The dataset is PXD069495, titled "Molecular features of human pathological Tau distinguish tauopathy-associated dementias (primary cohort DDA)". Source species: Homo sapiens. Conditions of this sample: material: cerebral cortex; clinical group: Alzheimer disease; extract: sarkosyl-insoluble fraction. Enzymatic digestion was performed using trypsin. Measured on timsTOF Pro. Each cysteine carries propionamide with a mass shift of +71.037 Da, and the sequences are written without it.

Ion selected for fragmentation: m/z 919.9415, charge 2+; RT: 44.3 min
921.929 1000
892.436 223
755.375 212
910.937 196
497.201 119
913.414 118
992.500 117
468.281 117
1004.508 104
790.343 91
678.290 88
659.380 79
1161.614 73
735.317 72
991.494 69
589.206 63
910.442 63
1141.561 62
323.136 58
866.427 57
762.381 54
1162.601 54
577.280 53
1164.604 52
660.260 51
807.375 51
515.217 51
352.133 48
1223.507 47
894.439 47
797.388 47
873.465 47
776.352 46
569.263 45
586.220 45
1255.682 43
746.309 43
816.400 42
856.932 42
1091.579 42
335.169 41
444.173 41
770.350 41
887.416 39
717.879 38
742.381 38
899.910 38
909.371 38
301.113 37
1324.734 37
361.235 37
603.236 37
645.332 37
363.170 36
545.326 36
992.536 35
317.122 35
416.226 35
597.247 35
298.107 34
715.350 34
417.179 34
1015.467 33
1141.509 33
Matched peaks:
755.375 y_6
892.436 y_7 +H
991.494 y_8 +V
1161.614 y_10 +AV
762.381 y_13²⁺ +AQY
515.217 b_5
790.343 b_14²⁺
298.107 b_3-H2O
497.201 b_5-H2O
660.260 b_6-H2O
910.937 parent-H2O²⁺
Candidates, best first:
1) EGEAQYAVVHCTGYIK	90%
Chemical formula: C81H123N21O26S; Monoisotopic mass: 1837.8669 Da; Mass error: +0.8 ppm; Bond coverage: 7 of 15; Protein's organism: Homo sapiens; Precursor neutral mass: 1837.868 Da; Stretches of unproven order: E1-E3, A4-Q5, A7-V8, C11-Y14, I15-K16